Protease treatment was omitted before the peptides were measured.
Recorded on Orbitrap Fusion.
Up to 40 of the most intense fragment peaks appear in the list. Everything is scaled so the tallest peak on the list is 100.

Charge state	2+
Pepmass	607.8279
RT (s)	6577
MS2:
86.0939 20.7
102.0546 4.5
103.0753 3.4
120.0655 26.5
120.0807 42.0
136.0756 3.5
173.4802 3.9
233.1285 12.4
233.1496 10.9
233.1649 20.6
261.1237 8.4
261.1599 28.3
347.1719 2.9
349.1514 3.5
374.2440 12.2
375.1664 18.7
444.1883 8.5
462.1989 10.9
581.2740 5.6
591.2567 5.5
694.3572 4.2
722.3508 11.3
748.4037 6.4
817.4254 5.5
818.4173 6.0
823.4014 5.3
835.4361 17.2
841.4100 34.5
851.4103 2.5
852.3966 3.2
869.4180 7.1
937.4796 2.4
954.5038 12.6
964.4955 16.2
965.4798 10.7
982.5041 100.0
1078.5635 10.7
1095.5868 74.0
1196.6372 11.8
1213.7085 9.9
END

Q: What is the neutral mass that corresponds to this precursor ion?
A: Computed: 1213.641 Da. Method: (m/z − 1.00728) × 2.

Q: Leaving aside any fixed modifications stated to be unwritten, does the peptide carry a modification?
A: No modifications to list.

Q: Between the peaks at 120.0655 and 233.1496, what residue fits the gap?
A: With a residue mass of 113.0841, leucine or isoleucine (L/I) matches the gap of 113.0841.

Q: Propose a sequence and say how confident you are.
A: {"FLLPYNSFIT": 0.99}

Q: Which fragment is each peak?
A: 120.0655 (y1) | 233.1496 (y2) | 841.4100 (y7) | 261.1599 (b2) | 374.2440 (b3) | 748.4037 (b6) | 835.4361 (b7) | 982.5041 (b8) | 1095.5868 (b9) | 102.0546 (y1-H2O) | 823.4014 (y7-H2O) | 817.4254 (b7-H2O) | 964.4955 (b8-H2O) | 965.4798 (b8-NH3) | 1078.5635 (b9-NH3) | 233.1649 (a2) | 954.5038 (a8) | 233.1285 (int. PY-CO) | 261.1237 (int. PY) | 349.1514 (int. NSF) | 375.1664 (int. PYN) | 462.1989 (int. PYNS) | 722.3508 (int. PYNSFI) | 120.0807 (immonium F) | 136.0756 (immonium Y)

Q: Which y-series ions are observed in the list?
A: y1, y2 and y7.

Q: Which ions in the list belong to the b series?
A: b2, b3, b6, b7, b8 and b9.

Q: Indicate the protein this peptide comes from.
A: Equilibrative nucleoside transporter 4 (SLC29A4, Q7RTT9), residues 81 to 90.